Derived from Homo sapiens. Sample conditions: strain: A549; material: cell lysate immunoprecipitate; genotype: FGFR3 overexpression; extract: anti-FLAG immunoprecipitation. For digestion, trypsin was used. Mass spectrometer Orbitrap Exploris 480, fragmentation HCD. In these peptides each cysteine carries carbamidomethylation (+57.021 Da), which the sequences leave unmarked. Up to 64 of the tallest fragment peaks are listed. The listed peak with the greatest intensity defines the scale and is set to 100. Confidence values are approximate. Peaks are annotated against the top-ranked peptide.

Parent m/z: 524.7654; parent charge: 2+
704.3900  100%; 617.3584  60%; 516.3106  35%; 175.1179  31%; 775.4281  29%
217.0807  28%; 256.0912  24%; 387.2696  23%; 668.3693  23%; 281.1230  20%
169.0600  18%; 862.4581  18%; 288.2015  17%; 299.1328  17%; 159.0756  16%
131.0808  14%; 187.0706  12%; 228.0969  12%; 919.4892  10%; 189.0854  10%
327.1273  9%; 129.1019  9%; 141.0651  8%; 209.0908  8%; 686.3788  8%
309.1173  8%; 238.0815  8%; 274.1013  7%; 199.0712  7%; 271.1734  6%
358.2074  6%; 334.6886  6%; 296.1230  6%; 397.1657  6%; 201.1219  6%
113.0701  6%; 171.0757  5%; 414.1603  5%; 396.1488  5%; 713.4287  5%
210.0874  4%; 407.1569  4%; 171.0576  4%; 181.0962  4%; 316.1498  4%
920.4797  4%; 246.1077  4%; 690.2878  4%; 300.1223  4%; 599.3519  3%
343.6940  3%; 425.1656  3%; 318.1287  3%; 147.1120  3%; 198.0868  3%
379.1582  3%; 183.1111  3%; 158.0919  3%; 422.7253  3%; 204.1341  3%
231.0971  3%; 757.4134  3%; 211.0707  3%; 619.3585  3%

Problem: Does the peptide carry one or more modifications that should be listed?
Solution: No.

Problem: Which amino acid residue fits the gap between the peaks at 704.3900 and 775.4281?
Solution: Measured gap 71.0381 versus residue mass 71.0371: a match to alanine (A).

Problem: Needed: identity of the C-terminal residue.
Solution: Arginine [R].

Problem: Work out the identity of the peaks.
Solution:
y1-NH3 158.0919
a2 159.0756
b2-H2O 169.0600
internal ST-H2O 171.0757
y1 175.1179
b2 187.0706
internal ST 189.0854
internal TE 231.0971
a3 246.1077
b3-H2O 256.0912
y2-NH3 271.1734
b3 274.1013
y2 288.2015
internal STE 318.1287
b4-H2O 327.1273
y6-H2O^2+ 343.6940
y3 387.2696
b5-H2O 414.1603
y8-H2O^2+ 422.7253
y4 516.3106
y5-H2O 599.3519
y5 617.3584
y6-H2O 686.3788
y6 704.3900
y7-H2O 757.4134
y7 775.4281
y8 862.4581

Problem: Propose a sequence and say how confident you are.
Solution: EGSASTEVLR (prob. 0.99)

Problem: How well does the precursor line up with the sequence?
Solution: The theoretical value, m/z 524.7671, yields a relative error of -3.2 ppm.

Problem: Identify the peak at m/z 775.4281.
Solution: The annotation at m/z 775.4281 is y7, which stands for the last 7 residues (ASTEVLR), charge 1+.

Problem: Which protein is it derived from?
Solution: U5 small nuclear ribonucleoprotein 200 kDa helicase (SNRNP200, O75643), residues 754 to 763.